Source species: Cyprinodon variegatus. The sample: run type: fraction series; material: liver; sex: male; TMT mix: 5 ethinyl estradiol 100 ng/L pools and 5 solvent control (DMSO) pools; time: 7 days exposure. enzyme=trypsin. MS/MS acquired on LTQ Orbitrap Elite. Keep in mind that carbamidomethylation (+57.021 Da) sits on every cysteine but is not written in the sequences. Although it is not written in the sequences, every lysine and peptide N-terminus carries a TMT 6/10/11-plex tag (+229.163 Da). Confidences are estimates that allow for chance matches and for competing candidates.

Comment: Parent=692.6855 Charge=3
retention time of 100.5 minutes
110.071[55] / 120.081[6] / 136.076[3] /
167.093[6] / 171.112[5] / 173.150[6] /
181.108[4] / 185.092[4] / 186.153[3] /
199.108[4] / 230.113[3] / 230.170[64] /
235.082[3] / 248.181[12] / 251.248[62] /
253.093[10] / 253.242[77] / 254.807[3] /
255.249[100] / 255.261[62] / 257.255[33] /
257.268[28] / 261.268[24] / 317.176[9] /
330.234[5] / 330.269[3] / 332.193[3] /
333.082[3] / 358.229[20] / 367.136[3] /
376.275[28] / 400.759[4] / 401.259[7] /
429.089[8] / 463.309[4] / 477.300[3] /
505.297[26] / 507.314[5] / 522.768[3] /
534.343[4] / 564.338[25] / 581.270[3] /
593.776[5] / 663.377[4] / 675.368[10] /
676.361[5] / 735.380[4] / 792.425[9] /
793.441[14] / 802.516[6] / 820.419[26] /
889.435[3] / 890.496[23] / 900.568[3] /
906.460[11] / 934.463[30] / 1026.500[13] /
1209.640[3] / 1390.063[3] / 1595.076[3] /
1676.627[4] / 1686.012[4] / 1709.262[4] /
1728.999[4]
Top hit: QFWENHDPTQGMK
Confidence: secure
Other possibilities: none in contention
Modifications: only the fixed ones | Molecular formula: C87[13C]8H140N22[15N]2O26S | Precursor mass error: +2.2 ppm | Explained intensity: 40% | Backbone bonds with an ion: 9 of 12 | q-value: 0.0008 | Observed mass: 2075.035 Da | Residues the ladder does not order: W3-E4, H6-D7, T9-Q10
Ions assigned:
m/z 376.275: y1
m/z 507.314: y2
m/z 564.338: y3
m/z 793.441: y5
m/z 890.496: y6
m/z 358.229: b1
m/z 505.297: b2
m/z 820.419: b4
m/z 934.463: b5
m/z 593.776: b7++
m/z 675.368: y4-NH3
m/z 330.234: a1
m/z 477.300: a2
m/z 663.377: a3
m/z 792.425: a4
m/z 906.460: a5
m/z 367.136: internal NHD
m/z 110.071: H immonium
m/z 120.081: F immonium
m/z 230.170: cleaved tag